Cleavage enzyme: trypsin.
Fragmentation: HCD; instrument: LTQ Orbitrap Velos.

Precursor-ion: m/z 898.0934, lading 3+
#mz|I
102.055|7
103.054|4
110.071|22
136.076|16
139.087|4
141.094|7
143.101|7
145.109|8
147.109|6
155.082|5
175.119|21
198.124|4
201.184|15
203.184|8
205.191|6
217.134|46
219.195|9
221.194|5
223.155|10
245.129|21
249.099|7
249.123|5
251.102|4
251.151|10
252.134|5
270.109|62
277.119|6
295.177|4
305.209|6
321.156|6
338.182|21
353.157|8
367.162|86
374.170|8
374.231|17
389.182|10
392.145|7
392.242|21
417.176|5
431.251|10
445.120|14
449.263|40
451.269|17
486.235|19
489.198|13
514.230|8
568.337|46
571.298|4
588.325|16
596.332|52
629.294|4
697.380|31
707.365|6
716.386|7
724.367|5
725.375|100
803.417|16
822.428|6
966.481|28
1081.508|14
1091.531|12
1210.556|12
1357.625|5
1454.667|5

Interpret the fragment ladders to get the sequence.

A precursor at m/z 898.0934 with charge 3+ means a neutral mass of 2691.258 Da.

The y series goes from the C-terminus, and its starting value is water plus a proton (19.018):
y1 175.119: +156.101 = R
y2 338.182: +163.063 = Y
y3 451.269: +113.087 = L/I
y4 588.325: +137.056 = H
y5 716.386: +128.061 = Q
y6 803.417: +87.031 = S
y7 966.481: +163.064 = Y
y8 1081.508: +115.027 = D
y9 1210.556: +129.048 = E
y10 1357.625: +147.069 = F
y11 1454.667: +97.042 = P
What is left from the last y ion to MH+: 1237.60 = an unassigned stretch

b ions in order from the N-terminus, measured from a proton (1.007):
b1 392.242: +391.235 = S with the terminal +304.21
b2 449.263: +57.021 = G
b3 596.332: +147.069 = F
b4 725.375: +129.043 = E
b5 822.428: +97.053 = P
b? 1091.531: +269.103 = an unassigned stretch

b 1091.531 plus y 1454.667 differs from the neutral mass plus two protons by 147.07 = F

So far the sequence reads [+304.2054]-SGFEP[gap 269.103]FPFEDYSQHLYR, with masses in place of the unread parts. Each L may be isoleucine.

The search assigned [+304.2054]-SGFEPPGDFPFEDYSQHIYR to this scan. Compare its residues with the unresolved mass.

PGD weighs 269.101, for the gap of 269.103.
Calculated mass 2691.255 Da; observed 2691.258 Da.

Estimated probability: 99%
What each peak is: 102.055 -> E immonium, 110.071 -> H immonium, 136.076 -> Y immonium, 155.082 -> internal-PG, 175.119 -> y1, 217.134 -> internal-FP-CO, 223.155 -> internal-HI-CO, 245.129 -> internal-FP, 249.123 -> internal-FE-CO, 251.102 -> internal-YS, 251.151 -> internal-HI, 252.134 -> internal-PPG, 270.109 -> internal-PGD, 277.119 -> internal-FE, 305.209 -> tag ion, 321.156 -> y2-NH3, 338.182 -> y2, 353.157 -> internal-SQH, 367.162 -> internal-PPGD, 374.170 -> internal-FEP, 392.145 -> internal-FED, 392.242 -> b1, 417.176 -> internal-PGDF, 431.251 -> b2-H2O, 449.263 -> b2, 451.269 -> y3, 489.198 -> internal-PFED, 514.230 -> internal-PPGDF, 568.337 -> a3, 571.298 -> y4-NH3, 588.325 -> y4, 596.332 -> b3, 697.380 -> a4, 707.365 -> b4-H2O, 716.386 -> y5, 725.375 -> b4, 803.417 -> y6, 822.428 -> b5, 966.481 -> y7, 1081.508 -> y8, 1091.531 -> b8, 1210.556 -> y9, 1357.625 -> y10, 1454.667 -> y11